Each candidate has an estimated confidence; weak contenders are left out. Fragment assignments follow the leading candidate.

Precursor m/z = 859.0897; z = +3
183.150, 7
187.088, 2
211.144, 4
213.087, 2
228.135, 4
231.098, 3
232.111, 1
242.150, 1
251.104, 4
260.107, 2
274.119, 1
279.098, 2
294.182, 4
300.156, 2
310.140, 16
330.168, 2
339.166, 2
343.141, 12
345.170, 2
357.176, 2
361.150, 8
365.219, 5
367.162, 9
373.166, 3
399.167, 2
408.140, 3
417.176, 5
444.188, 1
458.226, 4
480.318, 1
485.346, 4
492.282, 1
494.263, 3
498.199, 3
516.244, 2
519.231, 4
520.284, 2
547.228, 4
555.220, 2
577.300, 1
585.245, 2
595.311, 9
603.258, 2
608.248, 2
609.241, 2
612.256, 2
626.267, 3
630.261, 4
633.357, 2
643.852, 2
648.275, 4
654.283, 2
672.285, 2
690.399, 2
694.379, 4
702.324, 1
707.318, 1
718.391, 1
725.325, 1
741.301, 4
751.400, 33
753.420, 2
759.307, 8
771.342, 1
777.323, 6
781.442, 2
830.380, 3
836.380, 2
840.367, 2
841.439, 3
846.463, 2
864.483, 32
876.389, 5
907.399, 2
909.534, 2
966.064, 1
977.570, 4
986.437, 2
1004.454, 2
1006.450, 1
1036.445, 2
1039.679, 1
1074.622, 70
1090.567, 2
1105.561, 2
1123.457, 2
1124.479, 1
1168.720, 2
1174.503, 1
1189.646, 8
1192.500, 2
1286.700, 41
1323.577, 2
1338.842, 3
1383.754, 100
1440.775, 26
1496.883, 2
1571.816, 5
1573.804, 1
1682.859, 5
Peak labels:
- internal-PI-CO, 183.150
- internal-PI, 211.144
- internal-PD, 213.087
- internal-VQ, 228.135
- internal-TE, 231.098
- internal-QM-CO, 232.111
- internal-QM, 260.107
- internal-SW, 274.119
- y2, 294.182
- internal-PPD, 310.140
- internal-TEV, 330.168
- internal-EVQ-H2O, 339.166
- b3-H2O, 343.141
- internal-WW-CO, 345.170
- internal-EVQ, 357.176
- b3, 361.150
- y3, 365.219
- internal-GPPD, 367.162
- internal-WW, 373.166
- internal-WTE-H2O, 399.167
- internal-WTE, 417.176
- internal-TEVQ, 458.226
- internal-PILGV, 480.318
- y4, 494.263
- internal-WTEV, 516.244
- b4, 547.228
- y5-H2O, 577.300
- y5, 595.311
- internal-WWTE, 603.258
- b5-H2O, 630.261
- internal-PPDPIL, 633.357
- y12²⁺, 643.852
- b5, 648.275
- y6, 694.379
- y7, 751.400
- b6-H2O, 759.307
- b6, 777.323
- y16-H2O²⁺, 841.439
- y8-H2O, 846.463
- y8, 864.483
- b7, 876.389
- y9, 977.570
- b8-H2O, 986.437
- b8, 1004.454
- y10, 1074.622
- b10-H2O, 1174.503
- y11, 1189.646
- b10, 1192.500
- y12, 1286.700
- y13, 1383.754
- y14, 1440.775
- y15, 1571.816
- y16-NH3, 1682.859
Assignment: SSWWTEVQMGPPDPILGVTEAFK, 99%
PTMs: none; Formula: C119H175N27O35S; Monoisotopic mass: 2574.2465 Da; Mass error: +0.3 ppm; Explained intensity: 84%; Precursor neutral mass: 2574.247 Da; Residues the ladder does not order: S1-W3, F22-K23

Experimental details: The sample was taken from Danio rerio. Sample details: material: regenerating mandible tissue. Protein digestion was performed with trypsin. Mass spectrometer used: Q Exactive HF. These are deconvoluted peaks, so an ion of higher charge, the precursor included, can appear at its 1+ m/z.